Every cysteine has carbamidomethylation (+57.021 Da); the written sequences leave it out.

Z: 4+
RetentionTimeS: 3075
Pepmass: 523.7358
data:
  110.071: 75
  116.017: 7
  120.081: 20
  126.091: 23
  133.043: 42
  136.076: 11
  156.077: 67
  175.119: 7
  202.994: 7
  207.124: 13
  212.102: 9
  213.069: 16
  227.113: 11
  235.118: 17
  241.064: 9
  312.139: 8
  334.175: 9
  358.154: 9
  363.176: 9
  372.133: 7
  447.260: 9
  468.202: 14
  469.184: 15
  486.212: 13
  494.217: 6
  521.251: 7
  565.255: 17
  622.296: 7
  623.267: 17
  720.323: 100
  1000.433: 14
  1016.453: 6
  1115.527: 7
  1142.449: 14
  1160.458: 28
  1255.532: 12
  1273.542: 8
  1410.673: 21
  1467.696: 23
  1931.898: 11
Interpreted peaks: imm. H = 110.071, imm. K(ac)-NH3 = 126.091, a_1 = 133.043, imm. Y = 136.076, y_1 = 156.077, int. PH-CO = 207.124, int. PN = 212.102, y_2 = 227.113, int. PH = 235.118, y_5(2+) = 312.139, int. YK(+42.01) = 334.175, y_3 = 358.154, int. PHQ = 363.176, b_3 = 372.133, int. YK(+42.01)L = 447.260, y_4-H2O = 468.202, y_4-NH3 = 469.184, y_4 = 486.212, int. PHQM = 494.217, int. PHQMA = 565.255, y_5 = 623.267, y_6 = 720.323, b_9-H2O = 1142.449, b_9 = 1160.458, b_10-H2O = 1255.532, b_10 = 1273.542, y_16 = 1931.898
Sequence: CPNCGTHYK(+42.01)LVPHQMAH [99%]
Chemical formula: C89H134N28O25S3 | Monoisotopic mass: 2090.9237 Da | Bond coverage: 10 of 16 | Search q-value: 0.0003 | Measured neutral mass: 2090.914 Da

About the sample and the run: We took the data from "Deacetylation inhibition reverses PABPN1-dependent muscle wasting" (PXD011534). Sample: Mus musculus. Sample details: genotype: PABPN1 knockdown (shRNA); extract: acetyl-lysine peptide enrichment. The protease used was trypsin. Mass spectrometer used: Q Exactive.